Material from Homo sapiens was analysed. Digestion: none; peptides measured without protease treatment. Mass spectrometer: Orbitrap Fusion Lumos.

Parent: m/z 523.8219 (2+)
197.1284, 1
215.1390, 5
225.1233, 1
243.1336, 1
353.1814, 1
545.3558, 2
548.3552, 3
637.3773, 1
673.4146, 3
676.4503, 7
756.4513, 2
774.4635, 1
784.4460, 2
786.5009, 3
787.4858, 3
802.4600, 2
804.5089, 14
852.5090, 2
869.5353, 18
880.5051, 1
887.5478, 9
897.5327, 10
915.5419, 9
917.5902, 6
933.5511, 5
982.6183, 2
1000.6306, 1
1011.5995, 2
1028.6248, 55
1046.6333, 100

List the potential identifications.
ELQKRFIL (confidence 0.99)

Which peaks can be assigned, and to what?
y4+ 548.3552, y5+ 676.4503, y6+ 804.5089, y7+ 917.5902, b2+ 243.1336, b6+ 802.4600, b7+ 915.5419, y6-NH3+ 787.4858, b2-H2O+ 225.1233, b3-H2O+ 353.1814, b5-H2O+ 637.3773, b6-H2O+ 784.4460, b7-H2O+ 897.5327, a2+ 215.1390, a6+ 774.4635, a7+ 887.5478, prec+ 1046.6333, int(KRFI) 545.3558

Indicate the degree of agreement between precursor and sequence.
The computed m/z is 523.8215; the error is therefore +0.8 ppm.

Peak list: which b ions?
b2, b6 and b7.

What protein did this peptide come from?
Proteasome subunit beta type-2 (PSMB2, P49721), residues 166 to 173.